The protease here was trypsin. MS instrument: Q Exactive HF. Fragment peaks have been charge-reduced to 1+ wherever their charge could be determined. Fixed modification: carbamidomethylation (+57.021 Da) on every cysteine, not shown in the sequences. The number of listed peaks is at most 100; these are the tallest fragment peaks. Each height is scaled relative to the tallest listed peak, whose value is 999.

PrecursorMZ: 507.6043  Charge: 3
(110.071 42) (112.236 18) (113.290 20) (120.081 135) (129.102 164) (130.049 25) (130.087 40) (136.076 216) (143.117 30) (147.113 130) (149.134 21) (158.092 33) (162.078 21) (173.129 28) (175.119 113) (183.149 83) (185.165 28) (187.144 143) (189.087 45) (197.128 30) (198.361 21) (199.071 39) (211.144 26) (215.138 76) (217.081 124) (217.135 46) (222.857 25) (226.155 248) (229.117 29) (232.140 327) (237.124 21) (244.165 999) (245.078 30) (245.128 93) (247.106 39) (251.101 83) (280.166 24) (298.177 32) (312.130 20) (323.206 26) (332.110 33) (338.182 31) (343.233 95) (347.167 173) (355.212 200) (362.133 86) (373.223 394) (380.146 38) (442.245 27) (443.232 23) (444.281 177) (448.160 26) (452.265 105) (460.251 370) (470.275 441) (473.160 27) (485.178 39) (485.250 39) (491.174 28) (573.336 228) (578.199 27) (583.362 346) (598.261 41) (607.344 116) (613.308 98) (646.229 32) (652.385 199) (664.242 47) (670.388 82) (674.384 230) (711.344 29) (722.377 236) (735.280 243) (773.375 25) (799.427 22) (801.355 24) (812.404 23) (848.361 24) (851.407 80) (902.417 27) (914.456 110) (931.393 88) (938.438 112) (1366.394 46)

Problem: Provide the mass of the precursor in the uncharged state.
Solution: Computed: 1519.791 Da. Method: (m/z − 1.00728) × 3.

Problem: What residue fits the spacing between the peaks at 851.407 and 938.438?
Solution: That is a gap of 87.031, so it matches serine (S) (residue mass 87.032).

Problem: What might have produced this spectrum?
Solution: KPFPISEDYTVPK
Confidence: secure
Next best: none close

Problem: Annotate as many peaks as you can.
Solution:
F immonium 120.081
y1-H2O 129.102
y1-NH3 130.087
Y immonium 136.076
y1 147.113
int. PI-CO 183.149
int. SE-CO 189.087
int. VP 197.128
int. SE-H2O 199.071
int. PI 211.144
int. SE 217.081
int. PF-CO 217.135
b2 226.155
y2 244.165
int. ED 245.078
int. PF 245.128
int. PIS-H2O 280.166
int. PIS 298.177
int. SED 332.110
y3 343.233
b3-H2O 355.212
int. DYT-H2O 362.133
b3 373.223
int. DYT 380.146
y4 444.281
b4-H2O 452.265
b4 470.275
b5 583.362
y5 607.344
b6-H2O 652.385
b6 670.388
y6 722.377
b7 799.427
y7 851.407
b8 914.456
y8 938.438

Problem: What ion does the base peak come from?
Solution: The peak at m/z 244.165 is y2: the last 2 residues (PK), charge 1+.

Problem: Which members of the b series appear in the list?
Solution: b2, b3, b4, b5, b6, b7 and b8.

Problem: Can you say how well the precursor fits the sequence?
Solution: The calculated m/z comes out at 507.6047, for an error of -0.8 ppm.

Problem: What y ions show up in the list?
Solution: y1, y2, y3, y4, y5, y6, y7 and y8.